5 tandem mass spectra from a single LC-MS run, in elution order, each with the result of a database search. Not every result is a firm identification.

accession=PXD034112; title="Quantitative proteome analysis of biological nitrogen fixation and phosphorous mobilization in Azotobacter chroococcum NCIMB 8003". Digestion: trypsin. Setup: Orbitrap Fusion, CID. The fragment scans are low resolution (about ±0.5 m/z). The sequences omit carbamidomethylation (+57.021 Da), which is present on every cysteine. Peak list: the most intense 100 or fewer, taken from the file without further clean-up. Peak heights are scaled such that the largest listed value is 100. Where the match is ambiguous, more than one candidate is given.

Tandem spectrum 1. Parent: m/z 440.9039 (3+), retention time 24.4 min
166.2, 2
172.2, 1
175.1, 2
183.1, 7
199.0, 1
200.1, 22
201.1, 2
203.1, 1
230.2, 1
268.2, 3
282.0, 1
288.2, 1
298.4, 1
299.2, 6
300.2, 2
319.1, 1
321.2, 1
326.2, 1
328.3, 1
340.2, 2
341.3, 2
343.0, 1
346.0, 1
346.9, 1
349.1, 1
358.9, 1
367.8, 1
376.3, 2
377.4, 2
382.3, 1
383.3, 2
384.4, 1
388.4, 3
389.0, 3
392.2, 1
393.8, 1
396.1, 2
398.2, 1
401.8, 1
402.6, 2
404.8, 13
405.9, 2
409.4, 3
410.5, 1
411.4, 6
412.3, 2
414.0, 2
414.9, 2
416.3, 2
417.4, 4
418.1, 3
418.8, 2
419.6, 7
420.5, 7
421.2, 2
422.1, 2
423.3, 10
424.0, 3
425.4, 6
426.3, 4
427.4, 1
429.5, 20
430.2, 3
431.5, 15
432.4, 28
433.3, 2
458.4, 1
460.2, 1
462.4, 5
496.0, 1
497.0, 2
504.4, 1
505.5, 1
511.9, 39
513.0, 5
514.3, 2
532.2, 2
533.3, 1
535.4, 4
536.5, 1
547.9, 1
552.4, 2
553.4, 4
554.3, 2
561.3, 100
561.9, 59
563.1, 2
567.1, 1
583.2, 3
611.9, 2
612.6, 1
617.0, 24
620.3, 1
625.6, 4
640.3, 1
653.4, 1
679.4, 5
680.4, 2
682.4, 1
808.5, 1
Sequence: AQVVDGSEPYKK (confident)
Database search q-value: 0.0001
Peak identities: 183.1 b2-NH3; 200.1 b2; 268.2 y4^2; 299.2 b3; 404.8 y7^2; 462.4 y8^2; 511.9 y9^2; 535.4 y4; 536.5 y4 isotope; 561.3 y10^2; 625.6 y11^2

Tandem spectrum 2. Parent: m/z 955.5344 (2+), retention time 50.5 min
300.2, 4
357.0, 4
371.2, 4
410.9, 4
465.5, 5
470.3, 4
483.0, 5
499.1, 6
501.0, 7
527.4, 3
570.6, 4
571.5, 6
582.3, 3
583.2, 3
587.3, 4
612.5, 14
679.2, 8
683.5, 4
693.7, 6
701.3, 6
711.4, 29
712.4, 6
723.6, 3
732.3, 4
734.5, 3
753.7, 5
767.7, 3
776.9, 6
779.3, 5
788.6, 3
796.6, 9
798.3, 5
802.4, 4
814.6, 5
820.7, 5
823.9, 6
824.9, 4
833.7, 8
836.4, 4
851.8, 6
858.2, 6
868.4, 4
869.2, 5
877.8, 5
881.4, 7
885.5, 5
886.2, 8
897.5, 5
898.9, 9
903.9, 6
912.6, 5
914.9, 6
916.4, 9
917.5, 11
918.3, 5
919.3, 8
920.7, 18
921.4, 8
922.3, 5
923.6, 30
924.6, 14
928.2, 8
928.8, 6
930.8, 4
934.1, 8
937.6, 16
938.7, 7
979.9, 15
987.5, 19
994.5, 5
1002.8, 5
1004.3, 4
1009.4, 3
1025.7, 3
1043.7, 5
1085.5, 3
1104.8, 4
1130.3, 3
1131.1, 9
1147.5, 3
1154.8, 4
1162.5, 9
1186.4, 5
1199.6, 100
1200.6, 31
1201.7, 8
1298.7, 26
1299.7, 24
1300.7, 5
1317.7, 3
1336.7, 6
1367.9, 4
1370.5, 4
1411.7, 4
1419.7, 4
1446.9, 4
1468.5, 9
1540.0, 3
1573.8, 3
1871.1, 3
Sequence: LKEAGIVPDAGSANAVLER (confident)
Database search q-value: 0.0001
Peak identities: 371.2 b3; 587.3 y5; 612.5 b6; 701.3 y6; 711.4 b7; 712.4 b7 isotope; 898.9 y18^2; 916.4 y9; 923.6 b9; 924.6 b9 isotope; 987.5 y10; 994.5 b10; 1085.5 y11-NH3; 1199.6 y12; 1200.6 y12 isotope; 1298.7 y13; 1299.7 y13 isotope; 1411.7 y14; 1468.5 y15

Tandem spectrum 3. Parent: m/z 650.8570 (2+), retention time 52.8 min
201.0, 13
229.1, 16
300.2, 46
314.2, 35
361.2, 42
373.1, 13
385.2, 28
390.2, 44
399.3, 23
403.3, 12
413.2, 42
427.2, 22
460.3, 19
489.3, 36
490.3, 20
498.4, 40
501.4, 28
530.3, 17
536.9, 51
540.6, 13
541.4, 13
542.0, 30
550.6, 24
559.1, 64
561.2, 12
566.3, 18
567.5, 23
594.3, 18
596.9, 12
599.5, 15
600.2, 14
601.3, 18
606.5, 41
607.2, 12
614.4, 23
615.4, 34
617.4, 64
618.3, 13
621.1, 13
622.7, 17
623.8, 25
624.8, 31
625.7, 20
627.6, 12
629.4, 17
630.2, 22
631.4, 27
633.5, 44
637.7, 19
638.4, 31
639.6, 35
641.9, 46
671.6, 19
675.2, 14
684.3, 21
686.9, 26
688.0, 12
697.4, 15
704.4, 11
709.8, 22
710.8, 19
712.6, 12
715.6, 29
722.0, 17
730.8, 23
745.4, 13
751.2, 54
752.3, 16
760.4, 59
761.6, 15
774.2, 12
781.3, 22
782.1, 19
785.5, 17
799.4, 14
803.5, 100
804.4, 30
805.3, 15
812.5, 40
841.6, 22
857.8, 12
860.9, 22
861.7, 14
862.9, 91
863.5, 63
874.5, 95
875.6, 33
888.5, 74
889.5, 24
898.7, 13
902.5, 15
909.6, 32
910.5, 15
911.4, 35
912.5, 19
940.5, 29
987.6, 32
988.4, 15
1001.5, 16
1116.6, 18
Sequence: IAEIAWQVNEK (tentative); LAEIAWQVNEK (tentative)
Leucine and isoleucine cannot be told apart here.
Peak identities for the leading candidate: 314.2 b3; 390.2 y3; 399.3 a4; 427.2 b4; 489.3 y4; 498.4 b5; 559.1 y9^2; 617.4 y5; 618.3 y5 isotope; 641.9 precursor-H2O^2; 785.5 y6-H2O; 803.5 y6; 804.4 y6 isotope; 812.5 b7; 874.5 y7; 875.6 y7 isotope; 911.4 b8; 912.5 b8 isotope; 987.6 y8; 988.4 y8 isotope; 1116.6 y9

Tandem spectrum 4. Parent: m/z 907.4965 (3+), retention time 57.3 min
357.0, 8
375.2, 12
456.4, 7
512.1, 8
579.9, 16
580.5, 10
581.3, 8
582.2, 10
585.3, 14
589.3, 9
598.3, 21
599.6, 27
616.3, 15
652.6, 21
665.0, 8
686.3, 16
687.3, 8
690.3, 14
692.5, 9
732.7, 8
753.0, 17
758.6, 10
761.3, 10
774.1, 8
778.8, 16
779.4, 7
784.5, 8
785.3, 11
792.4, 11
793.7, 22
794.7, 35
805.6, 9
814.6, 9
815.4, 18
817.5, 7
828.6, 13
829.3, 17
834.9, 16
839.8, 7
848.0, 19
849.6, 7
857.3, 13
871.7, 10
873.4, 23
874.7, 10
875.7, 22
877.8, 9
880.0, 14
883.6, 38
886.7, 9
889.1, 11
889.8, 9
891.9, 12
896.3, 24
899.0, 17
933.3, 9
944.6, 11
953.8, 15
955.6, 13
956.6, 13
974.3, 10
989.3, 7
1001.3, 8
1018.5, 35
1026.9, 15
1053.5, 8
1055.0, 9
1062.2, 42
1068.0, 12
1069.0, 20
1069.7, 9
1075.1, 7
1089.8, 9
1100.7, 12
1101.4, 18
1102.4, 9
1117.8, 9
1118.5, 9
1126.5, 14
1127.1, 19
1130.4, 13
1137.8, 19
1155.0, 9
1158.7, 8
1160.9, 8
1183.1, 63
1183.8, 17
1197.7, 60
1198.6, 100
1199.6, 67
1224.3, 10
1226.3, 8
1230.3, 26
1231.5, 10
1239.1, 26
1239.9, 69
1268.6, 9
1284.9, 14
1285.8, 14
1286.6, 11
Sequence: AFTQHTGLVAPLDRANVDTDQIIPK (confident)
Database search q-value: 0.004
Peak identities: 585.3 b5; 598.3 y5; 686.3 b6; 687.3 b6 isotope; 814.6 y7; 848.0 y15^2; 883.6 y16^2; 933.3 y17^2; 955.6 b9; 1018.5 y19^2; 1062.2 b20^2; 1239.1 b23^2

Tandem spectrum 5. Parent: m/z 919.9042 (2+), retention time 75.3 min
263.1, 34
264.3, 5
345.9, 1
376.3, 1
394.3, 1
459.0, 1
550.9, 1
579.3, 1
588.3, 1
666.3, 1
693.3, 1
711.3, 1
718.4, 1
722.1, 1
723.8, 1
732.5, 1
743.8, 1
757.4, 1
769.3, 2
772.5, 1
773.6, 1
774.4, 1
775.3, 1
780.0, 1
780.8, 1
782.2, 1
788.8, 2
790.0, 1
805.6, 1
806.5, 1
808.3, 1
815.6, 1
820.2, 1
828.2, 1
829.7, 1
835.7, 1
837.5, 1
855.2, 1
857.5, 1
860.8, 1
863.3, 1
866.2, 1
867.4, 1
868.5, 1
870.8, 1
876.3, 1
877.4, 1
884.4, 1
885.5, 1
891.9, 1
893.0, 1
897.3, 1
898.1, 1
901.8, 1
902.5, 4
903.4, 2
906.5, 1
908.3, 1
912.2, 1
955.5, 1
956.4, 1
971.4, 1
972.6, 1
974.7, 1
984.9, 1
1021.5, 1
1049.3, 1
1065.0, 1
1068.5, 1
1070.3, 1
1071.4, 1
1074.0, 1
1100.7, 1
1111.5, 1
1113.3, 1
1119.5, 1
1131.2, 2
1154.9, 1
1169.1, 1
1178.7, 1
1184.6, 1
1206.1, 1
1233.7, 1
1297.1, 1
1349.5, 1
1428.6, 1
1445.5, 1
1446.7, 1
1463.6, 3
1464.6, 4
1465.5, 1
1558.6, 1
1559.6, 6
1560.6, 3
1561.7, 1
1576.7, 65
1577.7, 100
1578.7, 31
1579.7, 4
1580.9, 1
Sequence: QPPAPDYDSFDDDIPF (fairly confident)
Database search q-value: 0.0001
Peak identities: 263.1 y2; 1463.6 b13; 1559.6 b14-NH3; 1560.6 b14-NH3 isotope; 1576.7 b14